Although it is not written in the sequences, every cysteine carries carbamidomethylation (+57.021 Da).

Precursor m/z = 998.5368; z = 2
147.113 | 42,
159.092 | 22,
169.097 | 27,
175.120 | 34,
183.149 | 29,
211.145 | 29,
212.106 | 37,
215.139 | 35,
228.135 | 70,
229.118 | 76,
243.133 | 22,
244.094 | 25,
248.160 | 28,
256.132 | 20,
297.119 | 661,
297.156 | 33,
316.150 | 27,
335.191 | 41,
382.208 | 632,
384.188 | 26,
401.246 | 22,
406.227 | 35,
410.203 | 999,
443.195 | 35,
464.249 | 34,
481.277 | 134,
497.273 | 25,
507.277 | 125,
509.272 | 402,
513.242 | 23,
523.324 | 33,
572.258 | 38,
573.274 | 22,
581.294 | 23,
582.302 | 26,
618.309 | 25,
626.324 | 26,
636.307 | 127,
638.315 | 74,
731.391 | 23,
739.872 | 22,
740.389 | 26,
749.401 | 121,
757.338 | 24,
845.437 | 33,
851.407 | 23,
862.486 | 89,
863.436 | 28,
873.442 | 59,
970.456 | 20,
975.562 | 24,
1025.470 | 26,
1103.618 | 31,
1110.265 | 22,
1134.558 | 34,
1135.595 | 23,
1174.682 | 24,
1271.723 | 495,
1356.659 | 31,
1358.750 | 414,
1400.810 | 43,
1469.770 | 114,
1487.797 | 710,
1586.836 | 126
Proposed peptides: {"[-17.0265]-QANLVESPAQLLLETASTK": 0.99}
Share of listed intensity explained: 87%
Bonds covered: 16 of 18
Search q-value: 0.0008
Measured neutral mass: 1995.059 Da
Residues the ladder does not order: Q1-N3
Annotated peaks:
147.113 | 42 y1,
159.092 | 22 unknown,
169.097 | 27 int PA,
175.120 | 34 unknown,
183.149 | 29 unknown,
211.145 | 29 unknown,
212.106 | 37 unknown,
215.139 | 35 int LE-CO,
228.135 | 70 int NL,
229.118 | 76 int VE,
243.133 | 22 int LE,
244.094 | 25 unknown,
248.160 | 28 y2,
256.132 | 20 unknown,
297.119 | 661 b3,
297.156 | 33 int PAQ,
316.150 | 27 int VES,
335.191 | 41 y3,
382.208 | 632 a4,
384.188 | 26 int SPAQ,
401.246 | 22 unknown,
406.227 | 35 y4,
410.203 | 999 b4,
443.195 | 35 unknown,
464.249 | 34 unknown,
481.277 | 134 a5,
497.273 | 25 unknown,
507.277 | 125 y5,
509.272 | 402 b5,
513.242 | 23 unknown,
523.324 | 33 int PAQLL,
572.258 | 38 unknown,
573.274 | 22 unknown,
581.294 | 23 unknown,
582.302 | 26 unknown,
618.309 | 25 y6-H2O,
626.324 | 26 unknown,
636.307 | 127 y6,
638.315 | 74 b6,
731.391 | 23 y7-H2O,
739.872 | 22 unknown,
740.389 | 26 unknown,
749.401 | 121 y7,
757.338 | 24 unknown,
845.437 | 33 unknown,
851.407 | 23 unknown,
862.486 | 89 y8,
863.436 | 28 unknown,
873.442 | 59 unknown,
970.456 | 20 unknown,
975.562 | 24 y9,
1025.470 | 26 unknown,
1103.618 | 31 y10,
1110.265 | 22 unknown,
1134.558 | 34 b11,
1135.595 | 23 unknown,
1174.682 | 24 y11,
1271.723 | 495 y12,
1356.659 | 31 unknown,
1358.750 | 414 y13,
1400.810 | 43 unknown,
1469.770 | 114 y14-H2O,
1487.797 | 710 y14,
1586.836 | 126 y15

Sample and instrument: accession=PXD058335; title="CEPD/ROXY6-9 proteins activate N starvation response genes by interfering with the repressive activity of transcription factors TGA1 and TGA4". The sample was prepared from Arabidopsis thaliana. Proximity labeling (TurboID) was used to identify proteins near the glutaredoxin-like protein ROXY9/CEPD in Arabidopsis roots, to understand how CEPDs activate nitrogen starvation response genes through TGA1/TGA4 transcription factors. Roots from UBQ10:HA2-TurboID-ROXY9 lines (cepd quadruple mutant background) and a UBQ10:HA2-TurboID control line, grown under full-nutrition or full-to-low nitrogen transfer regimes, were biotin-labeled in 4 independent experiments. Recorded for this sample: strain: Col-0; material: root; treatment: biotin 150 µM, 1 h; extract: streptavidin pull-down of biotinylated proteins. Digestion enzyme: trypsin. For these measurements the instrument was Q Exactive HF. The software merged each recognised isotope cluster into one peak at charge 1.